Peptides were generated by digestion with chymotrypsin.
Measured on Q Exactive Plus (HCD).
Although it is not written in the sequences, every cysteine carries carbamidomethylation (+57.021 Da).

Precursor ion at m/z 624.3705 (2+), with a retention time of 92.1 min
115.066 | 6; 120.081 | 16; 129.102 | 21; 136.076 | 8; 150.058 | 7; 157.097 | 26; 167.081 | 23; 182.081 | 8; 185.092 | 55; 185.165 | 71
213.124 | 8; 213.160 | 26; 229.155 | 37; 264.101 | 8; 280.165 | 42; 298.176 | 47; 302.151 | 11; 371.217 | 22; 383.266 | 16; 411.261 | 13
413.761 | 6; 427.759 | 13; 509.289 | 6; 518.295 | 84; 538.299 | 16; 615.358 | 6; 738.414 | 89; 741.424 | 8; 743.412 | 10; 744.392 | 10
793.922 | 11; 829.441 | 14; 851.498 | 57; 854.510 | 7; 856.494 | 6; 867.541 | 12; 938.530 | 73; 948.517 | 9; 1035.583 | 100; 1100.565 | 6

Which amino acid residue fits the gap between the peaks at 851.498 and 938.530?
Gap: 87.032 | Match: serine (S) | Residue mass: 87.032

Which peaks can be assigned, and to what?
immonium Y = 136.076; internal PS-CO = 157.097; internal PS-H2O = 167.081; y1+ = 182.081; internal PS = 185.092; a2+ = 185.165; b2+ = 213.160; internal LPS-H2O = 280.165; internal LPS = 298.176; internal LPSL = 411.261; y9-H2O++ = 509.289; y9++ = 518.295; y4+ = 538.299; y6+ = 738.414; y7+ = 851.498; y8+ = 938.530; y9+ = 1035.583

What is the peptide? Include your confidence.
VLPSLISSRIY
Probability: 99%
Other candidates: none in contention

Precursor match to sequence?
Since the calculated m/z is 624.3715, the error works out to -1.7 ppm.

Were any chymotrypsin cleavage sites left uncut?
1, namely after L5.

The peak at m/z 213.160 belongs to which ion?
m/z 213.160: b2+, the first 2 residues (VL), charge 1+.